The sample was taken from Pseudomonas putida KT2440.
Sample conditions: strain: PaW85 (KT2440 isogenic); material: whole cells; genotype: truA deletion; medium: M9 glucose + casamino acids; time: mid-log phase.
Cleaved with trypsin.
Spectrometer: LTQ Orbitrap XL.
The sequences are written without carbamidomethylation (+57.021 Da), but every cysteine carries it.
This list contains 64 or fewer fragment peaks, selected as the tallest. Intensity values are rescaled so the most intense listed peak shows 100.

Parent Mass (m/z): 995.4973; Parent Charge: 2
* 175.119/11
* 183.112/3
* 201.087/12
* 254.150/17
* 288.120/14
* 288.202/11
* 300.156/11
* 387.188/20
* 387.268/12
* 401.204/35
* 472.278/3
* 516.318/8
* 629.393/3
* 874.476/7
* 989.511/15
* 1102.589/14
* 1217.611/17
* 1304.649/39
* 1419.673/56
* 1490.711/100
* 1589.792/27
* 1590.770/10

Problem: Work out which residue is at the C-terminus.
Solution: R (arginine).

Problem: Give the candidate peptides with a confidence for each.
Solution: LSAEVADSDLDNMLEVLR 99%

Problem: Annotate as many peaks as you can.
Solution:
| m/z | ion |
|---|---|
| 175.119 | y(1) |
| 288.202 | y(2) |
| 387.268 | y(3) |
| 516.318 | y(4) |
| 629.393 | y(5) |
| 874.476 | y(7) |
| 989.511 | y(8) |
| 1102.589 | y(9) |
| 1217.611 | y(10) |
| 1304.649 | y(11) |
| 1419.673 | y(12) |
| 1490.711 | y(13) |
| 1589.792 | y(14) |
| 401.204 | b(4) |
| 183.112 | b(2)-H2O |
| 254.150 | b(3)-H2O |
| 201.087 | int AE |
| 288.120 | int SAE |
| 300.156 | int AEV |
| 387.188 | int SAEV |